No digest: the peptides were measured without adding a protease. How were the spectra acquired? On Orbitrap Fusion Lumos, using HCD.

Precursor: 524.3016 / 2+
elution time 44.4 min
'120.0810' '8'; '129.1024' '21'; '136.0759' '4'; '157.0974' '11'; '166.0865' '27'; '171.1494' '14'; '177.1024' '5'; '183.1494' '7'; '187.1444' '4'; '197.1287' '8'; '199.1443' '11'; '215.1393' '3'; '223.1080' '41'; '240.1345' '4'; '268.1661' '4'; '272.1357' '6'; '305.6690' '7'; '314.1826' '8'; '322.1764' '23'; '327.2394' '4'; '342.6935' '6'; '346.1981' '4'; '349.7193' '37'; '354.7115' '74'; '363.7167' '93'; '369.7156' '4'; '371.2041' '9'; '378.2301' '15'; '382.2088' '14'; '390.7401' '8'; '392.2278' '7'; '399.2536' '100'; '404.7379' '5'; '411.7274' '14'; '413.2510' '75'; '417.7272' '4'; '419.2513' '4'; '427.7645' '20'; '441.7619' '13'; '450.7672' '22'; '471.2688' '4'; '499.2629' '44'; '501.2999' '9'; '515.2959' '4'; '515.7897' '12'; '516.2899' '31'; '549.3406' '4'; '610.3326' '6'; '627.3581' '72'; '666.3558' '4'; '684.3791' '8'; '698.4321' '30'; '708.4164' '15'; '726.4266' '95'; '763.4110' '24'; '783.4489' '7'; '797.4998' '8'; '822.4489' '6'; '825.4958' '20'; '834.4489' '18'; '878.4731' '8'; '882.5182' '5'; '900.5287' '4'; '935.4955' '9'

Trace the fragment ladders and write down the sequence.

The precursor m/z of 524.3016 at charge 2+ translates to a neutral mass of 1046.589 Da.

y fragments, read from the C-terminus, starting with one water and one proton (19.018):
y1 166.0865: +147.0687 = F
y2 223.1080: +57.0215 = G
y3 322.1764: +99.0684 = V
y5 549.3406: +227.1642 = perhaps K + V (order unknown)
Subtract the last y ion from the whole peptide (MH+): 498.26 = an unread stretch

b series from the N-terminal end, starting value H+ (1.007):
b2 272.1357: +271.1284 = perhaps D + R (order unknown)
b3 371.2041: +99.0684 = V
b4 499.2629: +128.0588 = Q
b5 627.3581: +128.0952 = K
b6 726.4266: +99.0685 = V
b7 825.4958: +99.0692 = V
b8 882.5182: +57.0224 = G
(MH+ - H2O) less the final b ion: 147.07 = F

Partial sequence: [271.1284 Da]VQKVVGF.

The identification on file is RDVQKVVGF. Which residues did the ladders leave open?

RD weighs 271.128, for the gap of 271.1284.
The peptide's calculated mass is 1046.587 Da.

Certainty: very strong, 99%
What each peak is: 726.43 [b6] | 363.72 [b6++] | 413.25 [b7++] | 354.71 [b6-H2O++] | 627.36 [b5] | 499.26 [b4] | 223.11 [y2] | 698.43 [a6] | 166.09 [y1] | 322.18 [y3] | 129.10 [internal VG-CO] | 825.50 [b7] | 708.42 [b6-H2O] | 171.15 [internal VV-CO] | 441.76 [b8++] | 515.79 [prec-NH3++] | 157.10 [internal VG] | 199.14 [internal VV] | 371.20 [b3] | 314.18 [b5++] | 120.08 [imm(F)] | 797.50 [a7] | 305.67 [b5-NH3++] | 610.33 [b5-NH3] | 272.14 [b2] | 404.74 [b7-NH3++] | 882.52 [b8] | 515.30 [prec-H2O++] | 327.24 [internal KVV] | 549.34 [y5] | 471.27 [a4]